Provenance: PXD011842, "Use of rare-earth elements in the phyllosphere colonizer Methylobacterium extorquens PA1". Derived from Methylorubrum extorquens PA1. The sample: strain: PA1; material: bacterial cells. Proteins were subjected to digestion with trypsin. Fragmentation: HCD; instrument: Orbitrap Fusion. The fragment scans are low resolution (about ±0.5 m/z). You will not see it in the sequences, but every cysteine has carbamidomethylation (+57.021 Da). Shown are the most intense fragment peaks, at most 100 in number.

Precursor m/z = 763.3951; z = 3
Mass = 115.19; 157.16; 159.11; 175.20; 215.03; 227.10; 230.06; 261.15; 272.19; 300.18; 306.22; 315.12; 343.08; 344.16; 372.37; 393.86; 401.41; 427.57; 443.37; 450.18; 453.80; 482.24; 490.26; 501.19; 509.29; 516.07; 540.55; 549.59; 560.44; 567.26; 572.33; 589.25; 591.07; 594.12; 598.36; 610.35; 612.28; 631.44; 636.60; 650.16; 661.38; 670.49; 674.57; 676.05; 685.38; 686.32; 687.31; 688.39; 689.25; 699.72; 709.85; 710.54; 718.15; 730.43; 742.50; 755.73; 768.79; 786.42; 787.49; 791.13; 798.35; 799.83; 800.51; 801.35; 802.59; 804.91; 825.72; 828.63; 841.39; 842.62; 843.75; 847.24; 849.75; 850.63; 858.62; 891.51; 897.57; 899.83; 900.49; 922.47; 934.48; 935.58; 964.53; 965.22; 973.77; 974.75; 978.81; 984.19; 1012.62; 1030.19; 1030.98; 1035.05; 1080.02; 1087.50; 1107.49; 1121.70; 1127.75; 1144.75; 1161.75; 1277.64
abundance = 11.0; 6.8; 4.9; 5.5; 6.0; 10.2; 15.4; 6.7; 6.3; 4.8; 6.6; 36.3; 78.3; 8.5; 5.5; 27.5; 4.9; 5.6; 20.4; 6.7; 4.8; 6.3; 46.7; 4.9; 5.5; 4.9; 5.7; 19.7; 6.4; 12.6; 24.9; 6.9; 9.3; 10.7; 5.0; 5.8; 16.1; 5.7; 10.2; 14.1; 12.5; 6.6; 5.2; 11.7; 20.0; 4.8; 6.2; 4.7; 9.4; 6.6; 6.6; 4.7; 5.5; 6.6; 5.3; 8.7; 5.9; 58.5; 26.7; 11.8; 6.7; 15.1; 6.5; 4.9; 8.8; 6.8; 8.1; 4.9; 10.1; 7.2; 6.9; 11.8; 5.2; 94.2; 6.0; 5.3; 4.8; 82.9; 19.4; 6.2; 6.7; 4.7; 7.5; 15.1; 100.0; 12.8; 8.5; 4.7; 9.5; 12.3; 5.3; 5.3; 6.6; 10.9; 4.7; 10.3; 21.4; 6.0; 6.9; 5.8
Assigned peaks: 115.19 [b(1)], 157.16 [y(1)-H2O], 175.20 [y(1)], 230.06 [b(2)], 306.22 [y(2)], 315.12 [a(3)], 343.08 [b(3)], 393.86 [y(6)^2+], 443.37 [y(3)], 490.26 [b(4)], 572.33 [y(4)], 589.25 [b(5)], 685.38 [y(5)], 686.32 [y(5) iso1], 786.42 [y(6)], 787.49 [y(6) iso1], 791.13 [y(14)-H2O^2+], 799.83 [y(14)^2+], 802.59 [b(15)^2+], 850.63 [y(15)^2+], 899.83 [y(16)^2+ or y(7)], 973.77 [y(17)^2+], 1012.62 [y(8)], 1030.19 [y(18)^2+], 1087.50 [y(19)^2+], 1127.75 [y(9)], 1161.75 [b(11)]
Likeliest peptide: [+43.0058]-ADIFVTATGNKDIITIEHMR
Estimated confidence: good, 90%
PTMs: carbamylation on the N-terminus; Chemical formula: C99H162N28O32S; Bonds covered: 14 of 19; From protein: Adenosylhomocysteinase (ahcY, A9VYP7); Location: 307-326; Protein's organism: Methylorubrum extorquens; Neutral mass: 2287.163 Da; Residues whose order the peaks leave open: A7-K11